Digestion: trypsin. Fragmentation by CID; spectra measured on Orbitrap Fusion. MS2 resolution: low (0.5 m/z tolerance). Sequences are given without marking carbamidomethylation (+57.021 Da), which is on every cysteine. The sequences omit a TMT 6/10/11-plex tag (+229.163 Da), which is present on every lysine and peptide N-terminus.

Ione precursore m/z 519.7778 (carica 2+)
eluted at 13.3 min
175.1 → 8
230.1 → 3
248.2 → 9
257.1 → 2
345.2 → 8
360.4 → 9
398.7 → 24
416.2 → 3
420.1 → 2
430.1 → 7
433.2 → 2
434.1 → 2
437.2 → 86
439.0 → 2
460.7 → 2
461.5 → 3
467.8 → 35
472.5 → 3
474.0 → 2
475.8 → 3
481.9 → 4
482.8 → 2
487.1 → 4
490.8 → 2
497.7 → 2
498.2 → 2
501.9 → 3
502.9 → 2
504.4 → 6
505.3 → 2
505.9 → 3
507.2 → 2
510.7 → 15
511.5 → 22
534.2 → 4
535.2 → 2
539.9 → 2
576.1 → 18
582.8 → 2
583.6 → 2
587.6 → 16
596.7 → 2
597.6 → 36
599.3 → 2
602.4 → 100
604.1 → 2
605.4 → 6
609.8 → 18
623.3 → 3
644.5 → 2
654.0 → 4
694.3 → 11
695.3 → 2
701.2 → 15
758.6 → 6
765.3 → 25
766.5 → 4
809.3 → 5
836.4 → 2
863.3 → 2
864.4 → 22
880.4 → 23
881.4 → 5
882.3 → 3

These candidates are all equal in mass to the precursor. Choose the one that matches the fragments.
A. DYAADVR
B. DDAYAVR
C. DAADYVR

The answer is C.

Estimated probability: 99%
Matched peaks: 175.1 [y1]; 345.2 [b1]; 416.2 [b2]; 420.1 [y3-NH3]; 437.2 [y3]; 510.7 [precursor-H2O(2+)]; 511.5 [precursor-NH3(2+)]; 534.2 [y4-H2O]; 602.4 [b4]; 623.3 [y5]; 694.3 [y6]; 695.3 [y6 13C]; 765.3 [b5]; 766.5 [b5 13C]; 836.4 [a6]; 864.4 [b6]